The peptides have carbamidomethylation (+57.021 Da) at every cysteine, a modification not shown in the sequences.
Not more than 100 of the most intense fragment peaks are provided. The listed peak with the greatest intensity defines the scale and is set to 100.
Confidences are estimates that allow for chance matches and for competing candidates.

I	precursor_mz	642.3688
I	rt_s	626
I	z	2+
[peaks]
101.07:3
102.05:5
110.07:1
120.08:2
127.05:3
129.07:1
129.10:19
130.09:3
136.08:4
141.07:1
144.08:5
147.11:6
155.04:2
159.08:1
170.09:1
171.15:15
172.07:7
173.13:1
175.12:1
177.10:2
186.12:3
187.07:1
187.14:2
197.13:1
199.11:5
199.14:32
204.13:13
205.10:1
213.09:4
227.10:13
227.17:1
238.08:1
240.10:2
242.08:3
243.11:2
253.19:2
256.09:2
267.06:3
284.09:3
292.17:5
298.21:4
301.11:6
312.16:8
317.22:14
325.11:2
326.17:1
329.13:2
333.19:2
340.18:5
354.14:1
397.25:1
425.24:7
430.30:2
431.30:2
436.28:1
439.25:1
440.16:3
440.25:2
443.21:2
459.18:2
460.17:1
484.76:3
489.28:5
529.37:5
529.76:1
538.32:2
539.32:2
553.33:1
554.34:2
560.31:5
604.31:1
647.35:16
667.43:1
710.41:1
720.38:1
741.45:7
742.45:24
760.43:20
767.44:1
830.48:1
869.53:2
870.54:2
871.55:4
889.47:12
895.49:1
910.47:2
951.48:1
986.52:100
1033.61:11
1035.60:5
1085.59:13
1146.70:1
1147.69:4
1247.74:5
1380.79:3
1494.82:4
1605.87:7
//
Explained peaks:
175.12  y1 +R
333.19  y3 +AS
489.28  y5 +GV
560.31  y6 +A
647.35  y7 +S
760.43  y8 +L
889.47  y9 +E
986.52  y10 +P
1085.59  y11 +V
199.14  b2 +VV
298.21  b3 +V
484.76  y10-H2O^2+
171.15  a2
101.07  int(AG-CO)
129.07  int(AG)
141.07  int(SA-H2O)
159.08  int(SA)
197.13  int(VP)
227.10  int(PE)
326.17  int(VPE)
340.18  int(PEL)
425.24  int(VVPE)
439.25  int(VPEL)
102.05  imm(E)
Match: VVVPELSAGVASR
Chance of being right: 99%
Molecular formula: C56H98N16O18; Monoisotopic mass: 1282.7245 Da; Precursor mass error: -1.1 ppm; Cleavages seen: 9 of 12; Residues the ladder does not order: G9-V10, A11-S12

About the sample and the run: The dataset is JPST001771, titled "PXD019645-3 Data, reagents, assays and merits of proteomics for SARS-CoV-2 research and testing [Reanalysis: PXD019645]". Protease used: trypsin. Instrument of acquisition: Orbitrap Fusion Lumos.